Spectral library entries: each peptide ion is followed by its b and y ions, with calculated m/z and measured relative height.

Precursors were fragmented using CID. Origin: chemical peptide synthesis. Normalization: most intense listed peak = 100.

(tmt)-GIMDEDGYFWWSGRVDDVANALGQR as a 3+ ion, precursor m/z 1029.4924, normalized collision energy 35
  400.276=6 = b(2)+
  472.251=4 = y(9)++
  473.283=8 = y(4)+
  529.765=4 = y(10)++
  531.316=6 = b(3)+
  544.320=4 = y(5)+
  646.343=23 = b(4)+
  657.350=6 = y(12)++
  658.363=6 = y(6)+
  685.860=6 = y(13)++
  729.400=8 = y(7)+
  775.386=15 = b(5)+
  822.416=6 = y(15)++
  828.469=72 = y(8)+
  890.413=58 = b(6)+
  915.456=9 = y(16)++
  943.496=40 = y(9)+
  947.434=9 = b(7)+
  965.443=55 = b(14)++
  988.990=15 = y(17)++
  1014.977=11 = b(15)++
  1058.522=8 = y(10)+
  1070.522=6 = y(18)++
  1072.491=28 = b(16)++
  1099.032=89 = y(19)++
  1110.497=11 = b(8)+
  1130.004=100 = b(17)++
  1156.546=15 = y(20)++
  1157.591=9 = y(11)+
  1179.539=8 = b(18)++
  1215.057=6 = b(19)++
  1221.067=21 = y(21)++
  1257.566=13 = b(9)+
  1272.079=15 = b(20)++
  1278.581=8 = y(22)++
  1307.597=6 = b(21)++
  1313.692=6 = y(12)+
  1344.101=4 = y(23)++
  1364.139=2 = b(22)++
  1370.714=11 = y(13)+
  1392.650=6 = b(23)++
  1400.643=8 = y(24)++
  1443.645=8 = b(10)+
  1456.679=15 = b(24)++
  1457.745=9 = y(14)+
  1829.904=2 = y(16)+

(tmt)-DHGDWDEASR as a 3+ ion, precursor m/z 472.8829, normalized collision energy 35
  175.119=8 = y(1)+
  241.632=36 = b(2)++
  262.151=7 = y(2)+
  270.142=16 = b(3)++
  327.656=100 = b(4)++
  333.188=27 = y(3)+
  345.197=26 = b(1)+
  382.172=16 = y(6)++
  420.696=35 = b(5)++
  439.686=3 = y(7)++
  462.231=57 = y(4)+
  478.209=21 = b(6)++
  482.256=27 = b(2)+
  536.726=5 = y(9)++
  539.278=7 = b(3)+
  542.730=29 = b(7)++
  577.258=72 = y(5)+
  578.249=27 = b(8)++
  621.765=5 = b(9)++
  654.304=32 = b(4)+
  763.337=31 = y(6)+
  840.384=2 = b(5)+
  878.364=6 = y(7)+
  935.385=7 = y(8)+

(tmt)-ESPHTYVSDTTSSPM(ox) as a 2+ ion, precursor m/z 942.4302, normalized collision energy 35
  263.106=14 = y(2)+
  350.138=24 = y(3)+
  359.213=5 = b(1)+
  437.170=10 = y(4)+
  446.245=19 = b(2)+
  522.272=19 = b(7)++
  538.218=5 = y(5)+
  565.788=10 = b(8)++
  623.301=19 = b(9)++
  639.265=24 = y(6)+
  671.285=5 = y(12)++
  673.825=33 = b(10)++
  680.357=95 = b(4)+
  719.811=5 = y(13)++
  724.349=48 = b(11)++
  754.292=10 = y(7)+
  763.327=10 = y(14)++
  767.865=29 = b(12)++
  781.404=43 = b(5)+
  811.381=67 = b(13)++
  841.324=33 = y(8)+
  859.907=76 = b(14)++
  1043.536=100 = b(7)+
  1103.456=14 = y(10)+
  1130.568=19 = b(8)+
  1204.504=10 = y(11)+
  1245.595=90 = b(9)+
  1346.643=19 = b(10)+
  1447.690=19 = b(11)+
  1534.722=19 = b(12)+
  1621.754=100 = b(13)+

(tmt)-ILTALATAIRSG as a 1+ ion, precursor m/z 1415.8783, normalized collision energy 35
  432.257=2 = y(4)+
  456.338=17 = b(2)+
  503.294=3 = y(5)+
  557.386=67 = b(3)+
  604.341=5 = y(6)+
  628.423=69 = b(4)+
  675.378=6 = y(7)+
  741.507=90 = b(5)+
  788.462=6 = y(8)+
  812.544=100 = b(6)+
  859.500=13 = y(9)+
  913.592=51 = b(7)+
  960.547=5 = y(10)+
  984.629=30 = b(8)+
  1073.631=12 = y(11)+
  1097.713=40 = b(9)+
  1253.814=37 = b(10)+
  1340.846=48 = b(11)+

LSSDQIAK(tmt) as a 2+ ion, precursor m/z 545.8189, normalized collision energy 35
  201.123=7 = b(2)+
  288.155=4 = b(3)+
  344.731=11 = y(4)++
  376.276=94 = y(1)+
  402.245=6 = y(5)++
  403.182=10 = b(4)+
  445.761=19 = y(6)++
  447.313=100 = y(2)+
  489.277=9 = y(7)++
  531.241=24 = b(5)+
  560.397=61 = y(3)+
  644.325=30 = b(6)+
  688.456=18 = y(4)+
  715.362=25 = b(7)+
  803.482=8 = y(5)+
  890.514=14 = y(6)+
  977.547=1 = y(7)+

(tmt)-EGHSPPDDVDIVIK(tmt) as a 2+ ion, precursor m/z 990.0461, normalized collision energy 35
  359.213=11 = b(1)+
  376.276=37 = y(1)+
  416.234=11 = b(2)+
  489.360=23 = y(2)+
  553.293=31 = b(3)+
  582.280=2 = b(9)++
  588.428=20 = y(3)+
  639.794=13 = b(10)++
  640.325=81 = b(4)+
  670.387=16 = y(10)++
  696.336=8 = b(11)++
  701.512=57 = y(4)+
  713.903=3 = y(11)++
  737.378=3 = b(5)+
  745.870=6 = b(12)++
  782.433=2 = y(12)++
  802.412=2 = b(13)++
  810.943=3 = y(13)++
  816.539=11 = y(5)+
  915.608=44 = y(6)+
  949.458=45 = b(7)+
  1030.635=46 = y(7)+
  1064.485=35 = b(8)+
  1145.661=8 = y(8)+
  1163.553=6 = b(9)+
  1242.714=13 = y(9)+
  1278.580=37 = b(10)+
  1339.767=100 = y(10)+
  1391.664=9 = b(11)+
  1426.799=22 = y(11)+
  1490.732=13 = b(12)+
  1563.858=3 = y(12)+
  1603.817=19 = b(13)+
  1620.879=6 = y(13)+

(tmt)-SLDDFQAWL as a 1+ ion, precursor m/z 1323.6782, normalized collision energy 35
  430.286=2 = b(2)+
  545.313=23 = b(3)+
  660.340=57 = b(4)+
  779.372=3 = y(6)+
  807.409=20 = b(5)+
  935.467=71 = b(6)+
  1006.504=100 = b(7)+
  1007.483=5 = y(8)+
  1192.584=75 = b(8)+

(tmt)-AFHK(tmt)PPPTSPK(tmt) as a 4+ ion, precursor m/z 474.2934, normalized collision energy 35
  237.168=100 = y(2)++
  280.684=18 = y(3)++
  293.171=12 = b(3)++
  301.207=12 = b(1)+
  314.869=52 = b(4)+++
  331.208=6 = y(4)++
  347.220=82 = b(5)+++
  376.276=82 = y(1)+
  379.571=3 = b(6)+++
  379.734=33 = y(5)++
  411.922=24 = b(7)+++
  428.260=100 = y(6)++
  445.604=64 = b(8)+++
  448.276=30 = b(2)+
  471.800=18 = b(4)++
  482.966=6 = y(9)+++
  506.966=9 = b(10)+++
  520.326=30 = b(5)++
  531.989=6 = y(10)+++
  560.361=45 = y(3)+
  585.335=27 = b(3)+
  655.416=9 = y(8)++
  661.408=18 = y(4)+
  667.903=36 = b(8)++
  711.419=27 = b(9)++
  758.461=30 = y(5)+
  759.945=9 = b(10)++
  855.514=9 = y(6)+
  942.593=3 = b(4)+

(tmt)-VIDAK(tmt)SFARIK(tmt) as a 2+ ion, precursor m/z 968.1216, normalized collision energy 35
  329.239=6 = b(1)+
  376.276=13 = y(1)+
  442.323=4 = b(2)+
  489.360=4 = y(2)+
  557.350=25 = b(3)+
  628.387=1 = b(4)+
  645.461=6 = y(3)+
  645.895=3 = b(8)++
  654.432=6 = y(7)++
  689.950=100 = y(8)++
  716.498=5 = y(4)+
  723.945=12 = b(9)++
  747.464=5 = y(9)++
  780.487=11 = b(10)++
  804.006=7 = y(10)++
  863.566=7 = y(5)+
  950.598=40 = y(6)+
  985.645=5 = b(5)+
  1219.745=3 = b(7)+
  1290.782=4 = b(8)+
  1307.856=3 = y(7)+
  1378.893=27 = y(8)+
  1446.883=4 = b(9)+
  1493.920=8 = y(9)+
  1559.967=10 = b(10)+
  1607.005=10 = y(10)+

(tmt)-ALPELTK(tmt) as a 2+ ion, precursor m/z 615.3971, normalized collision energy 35
  301.207=42 = b(1)+
  376.276=8 = y(1)+
  408.755=2 = y(5)++
  414.291=57 = b(2)+
  465.297=2 = y(6)++
  477.323=10 = y(2)+
  511.344=1 = b(3)+
  590.407=15 = y(3)+
  640.387=9 = b(4)+
  719.450=4 = y(4)+
  753.471=6 = b(5)+
  816.503=100 = y(5)+
  854.518=4 = b(6)+
  929.587=15 = y(6)+